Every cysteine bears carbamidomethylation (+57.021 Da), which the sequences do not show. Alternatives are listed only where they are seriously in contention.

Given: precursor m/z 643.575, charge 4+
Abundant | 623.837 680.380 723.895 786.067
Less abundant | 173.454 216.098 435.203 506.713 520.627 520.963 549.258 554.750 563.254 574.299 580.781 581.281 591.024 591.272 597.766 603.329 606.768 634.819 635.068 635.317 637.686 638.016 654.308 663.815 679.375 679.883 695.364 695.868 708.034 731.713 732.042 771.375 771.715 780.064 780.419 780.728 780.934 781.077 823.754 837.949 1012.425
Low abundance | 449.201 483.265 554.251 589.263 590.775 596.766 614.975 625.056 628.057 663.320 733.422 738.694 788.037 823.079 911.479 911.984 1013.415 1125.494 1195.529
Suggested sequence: SQYAHYFDLSLVNNSVDETLKK
Estimated probability: 0.99
Modifications: none
Formula: C115H175N29O38
Calculated monoisotopic mass: 2570.2653 Da
Intensity explained: 57%
Backbone bonds with an ion: 10 of 21
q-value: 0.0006
Protein match: 55 kDa erythrocyte membrane protein (Mpp1, P70290)
Taxon: Mus musculus
Ions assigned: 216.10: b2; 449.20: b7^2; 506.71: b8^2; 520.63: y14^3; 520.96: y14^3 13C; 554.25: b9-H2O^2; 563.25: b9^2; 574.30: y10^2; 597.77: b10-H2O^2; 606.77: b10^2; 623.84: y11^2; 654.31: b11-H2O^2; 663.32: b11^2; 680.38: y12^2; 708.03: y18^3; 723.90: y13^2; 731.71: y19^3; 732.04: y19^3 13C; 786.07: y20^3; 837.95: y15^2; 911.48: y16^2; 911.98: y16^2 13C; 1012.43: b8; 1125.49: b9

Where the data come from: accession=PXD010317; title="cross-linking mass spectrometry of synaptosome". The sample originates from Mus musculus. Experimental condition: run type: fraction series; strain: C57BL/6; material: cerebellum; extract: synaptosome fraction; treatment: DSSO cross-linking; fraction: SCX fraction 18. Proteolytic enzyme: trypsin. Spectra were recorded on LTQ Orbitrap Elite using CID fragmentation.